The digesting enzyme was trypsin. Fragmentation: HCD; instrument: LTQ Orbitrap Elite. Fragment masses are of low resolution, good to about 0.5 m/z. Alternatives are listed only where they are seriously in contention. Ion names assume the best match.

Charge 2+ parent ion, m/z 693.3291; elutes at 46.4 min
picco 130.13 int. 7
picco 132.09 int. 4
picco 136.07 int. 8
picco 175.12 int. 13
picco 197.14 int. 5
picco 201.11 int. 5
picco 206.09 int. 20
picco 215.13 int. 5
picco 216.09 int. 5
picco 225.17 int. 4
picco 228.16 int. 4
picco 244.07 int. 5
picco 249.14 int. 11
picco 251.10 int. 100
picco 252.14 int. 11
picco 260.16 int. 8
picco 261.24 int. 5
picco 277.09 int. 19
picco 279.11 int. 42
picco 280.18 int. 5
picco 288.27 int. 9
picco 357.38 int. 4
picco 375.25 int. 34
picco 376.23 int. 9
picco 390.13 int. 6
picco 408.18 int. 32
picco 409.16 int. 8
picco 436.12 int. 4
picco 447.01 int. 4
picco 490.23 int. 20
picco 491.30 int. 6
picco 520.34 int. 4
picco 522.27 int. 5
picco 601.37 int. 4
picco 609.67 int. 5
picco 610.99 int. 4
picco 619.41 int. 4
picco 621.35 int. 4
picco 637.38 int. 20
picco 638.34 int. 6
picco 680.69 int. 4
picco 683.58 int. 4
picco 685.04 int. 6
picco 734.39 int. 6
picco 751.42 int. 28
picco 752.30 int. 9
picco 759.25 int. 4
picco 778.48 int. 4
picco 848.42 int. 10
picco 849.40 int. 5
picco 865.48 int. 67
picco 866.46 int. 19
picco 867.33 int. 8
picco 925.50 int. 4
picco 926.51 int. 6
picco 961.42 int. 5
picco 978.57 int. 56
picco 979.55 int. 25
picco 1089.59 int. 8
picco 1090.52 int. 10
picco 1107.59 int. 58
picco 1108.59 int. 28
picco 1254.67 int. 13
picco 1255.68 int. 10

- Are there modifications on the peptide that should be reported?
  No modifications to list.

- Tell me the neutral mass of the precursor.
  By the relation M = (m/z − 1.00728) × 2, M is 1384.644 Da.

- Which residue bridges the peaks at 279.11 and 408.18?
  The match is glutamate (E): gap 129.07, residue mass 129.04.

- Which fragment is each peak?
  175.12 y1
288.27 y2
375.25 y3
490.23 y4
637.38 y5
751.42 y6
865.48 y7
978.57 y8
1107.59 y9
1254.67 y10
279.11 b2
408.18 b3
619.41 y5-H2O
734.39 y6-NH3
848.42 y7-NH3
1089.59 y9-H2O
1090.52 y9-NH3
390.13 b3-H2O
251.10 a2
376.23 y3 isotope
409.16 b3 isotope
491.30 y4 isotope
638.34 y5 isotope
752.30 y6 isotope
849.40 y7-NH3 isotope
866.46 y7 isotope
979.55 y8 isotope
1108.59 y9 isotope
1255.68 y10 isotope

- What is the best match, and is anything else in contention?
  1) MFELNNFDSIR (99%)

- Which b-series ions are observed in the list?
  b2 and b3.

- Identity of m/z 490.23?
  m/z 490.23 is identified as y4, representing the last 4 residues (DSIR), charge 1+.

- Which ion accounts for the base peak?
  That peak, m/z 251.10, is a2: the first 2 residues (MF), charge 1+, minus CO.

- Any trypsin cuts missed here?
  No.